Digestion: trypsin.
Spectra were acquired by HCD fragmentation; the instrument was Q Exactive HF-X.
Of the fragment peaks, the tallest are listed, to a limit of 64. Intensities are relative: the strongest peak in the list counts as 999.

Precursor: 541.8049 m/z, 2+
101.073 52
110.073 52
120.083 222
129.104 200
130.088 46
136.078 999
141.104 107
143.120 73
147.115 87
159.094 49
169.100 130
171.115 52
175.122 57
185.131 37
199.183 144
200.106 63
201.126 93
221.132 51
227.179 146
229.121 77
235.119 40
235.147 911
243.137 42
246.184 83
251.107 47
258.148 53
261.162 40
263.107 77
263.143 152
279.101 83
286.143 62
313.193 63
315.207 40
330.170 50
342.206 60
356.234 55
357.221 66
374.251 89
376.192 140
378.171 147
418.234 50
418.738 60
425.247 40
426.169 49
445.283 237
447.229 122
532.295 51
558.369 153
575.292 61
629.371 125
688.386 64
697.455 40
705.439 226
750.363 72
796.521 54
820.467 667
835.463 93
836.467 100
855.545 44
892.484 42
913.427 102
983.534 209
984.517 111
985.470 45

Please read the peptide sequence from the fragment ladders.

The precursor m/z of 541.8049 at charge 2+ translates to a neutral mass of 1081.595 Da.

y ladder (C-terminus first), start = water + proton (19.018):
y1 147.115: +128.097 = K
y2 246.184: +99.069 = V
y4 445.283: +199.099 = a gap consistent with A + Q
y5 558.369: +113.086 = L/I
y6 705.439: +147.070 = F
y7 820.467: +115.028 = D
y8 983.534: +163.067 = Y
What remains between the final y ion and the whole peptide (MH+)? 99.07 = V

b series read N-terminus first; origin at a proton (1.007):
b2 263.143: +262.136 = a gap consistent with V + Y
b3 378.171: +115.028 = D

From these steps alone: VYDFL(199.099 Da)VK. Mass does not tell L from I, so L stands for either.

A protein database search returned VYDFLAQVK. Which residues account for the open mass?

Gap 199.099 -> AQ (199.096)
Peptide mass: 1081.581 Da (calculated).

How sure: confident
Peak identities: 147.115 (y1 +K) | 246.184 (y2 +V) | 445.283 (y4 +AQ) | 558.369 (y5 +L) | 705.439 (y6 +F) | 820.467 (y7 +D) | 983.534 (y8 +Y) | 263.143 (b2 +VY) | 378.171 (b3 +D) | 129.104 (y1-H2O) | 130.088 (y1-NH3) | 356.234 (y3-H2O) | 357.221 (y3-NH3) | 235.147 (a2) | 185.131 (int. LA) | 200.106 (int. AQ) | 251.107 (int. YD-CO) | 261.162 (int. FL) | 263.107 (int. DF) | 279.101 (int. YD) | 313.193 (int. LAQ) | 376.192 (int. DFL) | 426.169 (int. YDF) | 447.229 (int. DFLA) | 101.073 (immonium Q) | 120.083 (immonium F) | 136.078 (immonium Y)